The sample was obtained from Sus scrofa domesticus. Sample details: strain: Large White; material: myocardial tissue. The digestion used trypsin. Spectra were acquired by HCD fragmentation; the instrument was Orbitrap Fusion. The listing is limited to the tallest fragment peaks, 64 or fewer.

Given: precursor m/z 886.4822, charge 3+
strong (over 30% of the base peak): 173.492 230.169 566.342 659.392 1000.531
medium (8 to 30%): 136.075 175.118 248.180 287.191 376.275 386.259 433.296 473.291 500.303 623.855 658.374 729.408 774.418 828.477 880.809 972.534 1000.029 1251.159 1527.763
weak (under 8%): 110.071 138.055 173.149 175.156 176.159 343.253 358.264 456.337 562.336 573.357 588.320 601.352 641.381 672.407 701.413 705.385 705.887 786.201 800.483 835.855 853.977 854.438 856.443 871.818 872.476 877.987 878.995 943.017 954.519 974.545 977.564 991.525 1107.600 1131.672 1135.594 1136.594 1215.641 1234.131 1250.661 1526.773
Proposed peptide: [TMT6plex]-GVNTGAVGSYIYDK[TMT6plex]DPEGK[TMT6plex] - confident, 99%
Mods: a TMT 6/10/11-plex tag on the N-terminus, a TMT 6/10/11-plex tag on K14 and a TMT 6/10/11-plex tag on K19
Molecular formula: C110[13C]12H192N25[15N]3O37
Explained intensity: 72%
Bonds covered: 17 of 18
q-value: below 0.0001
Order not shown by the fragments: G8-S9
Fragment ions: 136.08 [imm Y], 230.17 [whole tag], 287.19 [b1+], 358.26 [a2+], 376.28 [y1+], 386.26 [b2+], 433.30 [y2+], 473.29 [internal DK[TMT6plex]], 500.30 [b3+], 562.34 [y3+], 566.34 [y6++], 573.36 [a4+], 588.32 [internal DK[TMT6plex]D], 601.35 [b4+], 623.86 [y7++], 641.38 [y4-H2O+], 658.37 [b5+], 659.39 [y4+], 701.41 [a6+], 705.39 [y8++], 705.89 [y8++ iso1], 729.41 [b6+], 774.42 [y5+], 800.48 [a7+], 828.48 [b7+], 880.81 [p-NH3+++], 954.52 [b9-H2O+], 972.53 [b9+], 1000.03 [b15++], 1000.53 [y14++], 1107.60 [a10+], 1131.67 [y6+], 1135.59 [b10+], 1136.59 [y17++], 1526.77 [b13+], 1527.76 [b13+ iso1]